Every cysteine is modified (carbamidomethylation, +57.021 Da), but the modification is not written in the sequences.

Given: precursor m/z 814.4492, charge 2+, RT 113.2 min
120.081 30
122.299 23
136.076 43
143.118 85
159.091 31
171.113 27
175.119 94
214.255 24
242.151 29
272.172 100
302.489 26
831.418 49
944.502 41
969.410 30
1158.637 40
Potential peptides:
#1 GIADLTILGEEIEVR (90%)
Modifications: none
Chemical formula: C71H122N18O25
Matched intensity: 54%
Stretches of unproven order: G1-I2, D4-L5, T6-I7, G9-V14
Fragment assignments:
y1 175.119
a2 143.118
y7 831.418
y8 944.502
y10 1158.637
b3 242.151
b2 171.113

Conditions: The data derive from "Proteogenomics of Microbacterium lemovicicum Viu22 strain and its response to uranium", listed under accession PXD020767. The sample was sourced from Microbacterium sp. LEw-1055. Shotgun proteomics of the bacterium Microbacterium lemovicicum Viu22 exposed to 10 µM uranyl nitrate versus an untreated control, sampled at 30 min, 4 h and 24 h. Proteins were identified against a database derived from the strain's complete genome. Recorded for this sample: strain: Viu22. Enzyme: trypsin. Tandem mass spectra were obtained on Q Exactive HF.